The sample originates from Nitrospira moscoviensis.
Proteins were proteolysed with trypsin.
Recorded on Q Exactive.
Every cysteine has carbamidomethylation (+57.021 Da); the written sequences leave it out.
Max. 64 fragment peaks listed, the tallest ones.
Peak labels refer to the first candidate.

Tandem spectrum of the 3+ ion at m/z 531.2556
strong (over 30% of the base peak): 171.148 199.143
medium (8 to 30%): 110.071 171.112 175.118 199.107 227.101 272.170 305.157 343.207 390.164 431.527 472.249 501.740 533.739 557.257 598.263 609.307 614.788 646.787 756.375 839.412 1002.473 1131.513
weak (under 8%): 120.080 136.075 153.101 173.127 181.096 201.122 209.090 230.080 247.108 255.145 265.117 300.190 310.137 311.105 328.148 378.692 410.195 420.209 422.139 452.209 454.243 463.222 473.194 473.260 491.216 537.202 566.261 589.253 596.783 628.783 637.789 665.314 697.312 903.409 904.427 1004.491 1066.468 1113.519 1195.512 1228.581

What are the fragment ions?
171.148: a(2), 199.143: b(2), 227.101: internal PE, 199.107: internal TP, 609.307: y(5), 343.207: y(3), 472.249: y(4), 756.375: y(6), 614.788: y(10)-CH4SO²⁺, 1002.473: y(8)-CH4SO, 839.412: y(7)-CH4SO, 646.787: y(10)²⁺, 272.170: y(2), 501.740: y(8)-CH4SO²⁺, 533.739: y(8)²⁺, 431.527: y(10)³⁺, 171.112: internal TP-CO, 1131.513: y(9)-CH4SO, 305.157: y(5)²⁺, 175.118: y(1), 390.164: internal PEY, 598.263: y(9)²⁺, 110.071: immonium H, 589.253: y(9)-H2O²⁺, 201.122: internal VT, 328.148: internal TPE, 1066.468: y(8), 566.261: y(9)-CH4SO²⁺, 300.190: b(3), 420.209: y(7)-CH4SO²⁺, 181.096: internal TP-H2O, 903.409: y(7), 255.145: y(2)-NH3, 310.137: internal TPE-H2O, 136.075: immonium Y, 665.314: y(11)-CH4SO²⁺, 378.692: y(6)²⁺, 452.209: y(7)²⁺, 209.090: internal PE-H2O, 1195.512: y(9), 120.080: immonium F, 697.312: y(11)²⁺, 311.105: internal YM[Oxidation], 173.127: internal VT-CO, 454.243: y(4)-H2O, 537.202: internal PEYM[Oxidation]

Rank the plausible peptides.
VVTPEYM[Oxidation]FHEAPR (99%)